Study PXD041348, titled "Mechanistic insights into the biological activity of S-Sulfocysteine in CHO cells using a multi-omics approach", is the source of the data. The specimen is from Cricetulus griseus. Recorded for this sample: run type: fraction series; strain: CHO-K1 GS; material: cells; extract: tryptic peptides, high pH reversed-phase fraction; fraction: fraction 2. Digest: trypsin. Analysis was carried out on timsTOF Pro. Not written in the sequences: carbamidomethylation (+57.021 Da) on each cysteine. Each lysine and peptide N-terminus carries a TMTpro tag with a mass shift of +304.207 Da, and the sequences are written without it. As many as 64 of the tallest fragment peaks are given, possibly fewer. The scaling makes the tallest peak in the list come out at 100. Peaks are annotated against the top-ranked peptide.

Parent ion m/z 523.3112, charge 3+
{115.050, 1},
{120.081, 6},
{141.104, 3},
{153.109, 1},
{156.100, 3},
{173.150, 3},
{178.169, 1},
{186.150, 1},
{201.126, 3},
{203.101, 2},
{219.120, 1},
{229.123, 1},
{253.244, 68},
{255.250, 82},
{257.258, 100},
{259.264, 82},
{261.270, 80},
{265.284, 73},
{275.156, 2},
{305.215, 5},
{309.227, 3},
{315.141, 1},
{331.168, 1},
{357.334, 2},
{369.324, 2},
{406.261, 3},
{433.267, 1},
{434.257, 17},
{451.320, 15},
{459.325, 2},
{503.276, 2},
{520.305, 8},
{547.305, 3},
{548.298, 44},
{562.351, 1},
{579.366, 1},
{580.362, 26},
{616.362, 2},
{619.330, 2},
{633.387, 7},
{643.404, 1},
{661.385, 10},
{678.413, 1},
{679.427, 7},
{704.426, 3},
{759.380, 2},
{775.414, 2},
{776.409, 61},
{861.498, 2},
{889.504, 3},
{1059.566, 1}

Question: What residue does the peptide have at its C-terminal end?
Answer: The residue is lysine (K).

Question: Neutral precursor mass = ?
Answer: It is 1566.912 Da, since (m/z − 1.00728) × 3 gives that value.

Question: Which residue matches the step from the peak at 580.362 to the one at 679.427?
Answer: Delta = 99.065; match: valine (V) (residue mass 99.068).

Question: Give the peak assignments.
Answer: b4 (776.409), b2 (548.298), y2 (580.362), b1 (434.257), y1 (451.320), b3 (661.385), a2 (520.305), a3 (633.387), y3 (679.427), cleaved tag (305.215), a1 (406.261), b5 (889.504), a5 (861.498), b4-NH3 (759.380), y2-H2O (562.351)

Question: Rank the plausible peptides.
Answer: ENLDLVEK
Conf.: 99%
Could also be: none in contention

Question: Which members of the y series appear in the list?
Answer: y1, y2 and y3.